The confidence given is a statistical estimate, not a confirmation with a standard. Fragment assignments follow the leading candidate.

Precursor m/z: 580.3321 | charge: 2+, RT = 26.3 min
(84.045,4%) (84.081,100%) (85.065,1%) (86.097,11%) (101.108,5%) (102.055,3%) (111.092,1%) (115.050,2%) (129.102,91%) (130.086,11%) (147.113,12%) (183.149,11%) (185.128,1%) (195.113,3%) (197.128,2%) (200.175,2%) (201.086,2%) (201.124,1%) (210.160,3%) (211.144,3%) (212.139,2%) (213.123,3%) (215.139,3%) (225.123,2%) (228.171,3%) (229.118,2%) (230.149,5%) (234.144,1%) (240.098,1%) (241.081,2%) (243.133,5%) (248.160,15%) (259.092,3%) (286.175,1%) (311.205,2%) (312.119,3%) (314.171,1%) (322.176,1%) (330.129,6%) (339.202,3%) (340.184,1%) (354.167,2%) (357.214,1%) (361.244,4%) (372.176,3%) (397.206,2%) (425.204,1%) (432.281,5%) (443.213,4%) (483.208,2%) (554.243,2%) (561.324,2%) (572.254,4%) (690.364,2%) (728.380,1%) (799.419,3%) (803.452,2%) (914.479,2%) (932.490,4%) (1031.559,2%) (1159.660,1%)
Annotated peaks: y_1 +K = 147.113 | y_2 +T = 248.160 | y_3 +I = 361.244 | y_4 +A = 432.281 | y_5 +E = 561.324 | y_6 +E = 690.364 | y_7 +L = 803.452 | y_8 +E = 932.490 | y_9 +V = 1031.559 | b_2 +KV = 228.171 | b_3 +E = 357.214 | b_6 +LEE = 728.380 | b_7 +A = 799.419 | y_1-H2O = 129.102 | y_1-NH3 = 130.086 | y_2-H2O = 230.149 | y_8-H2O = 914.479 | b_2-H2O = 210.160 | b_2-NH3 = 211.144 | b_3-H2O = 339.202 | b_3-NH3 = 340.184 | a_1 = 101.108 | a_2 = 200.175 | p = 1159.660 | internal-AIT = 286.175 | internal-EEA-H2O = 312.119 | internal-EAI = 314.171 | internal-EEA = 330.129 | internal-ELE-H2O = 354.167 | internal-ELE = 372.176 | internal-LEEA = 443.213 | imm. E-H2O = 84.045 | imm. K-NH3 = 84.081 | imm. L/I = 86.097 | imm. E = 102.055
ID: KVELEEAITK [confident, 99%]
Modified residues: none
Elemental formula: C51H90N12O18
Theoretical neutral mass: 1158.6496 Da
Mass error: +0.0 ppm
Intensity explained: 83%
Bonds covered: 9 of 9
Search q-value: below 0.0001
Protein: Probable manganese-dependent inorganic pyrophosphatase (ppaC, A0A0B6AIG3)

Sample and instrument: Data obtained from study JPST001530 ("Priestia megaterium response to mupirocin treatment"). The sample was sourced from Priestia megaterium NBRC 15308 = ATCC 14581. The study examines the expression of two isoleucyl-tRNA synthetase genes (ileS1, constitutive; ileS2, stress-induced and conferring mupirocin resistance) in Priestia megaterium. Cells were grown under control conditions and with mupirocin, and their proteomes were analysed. Recorded for this sample: strain: NBRC 15308 (ATCC 14581). Protein digestion was performed with trypsin. The spectra were recorded on Q Exactive.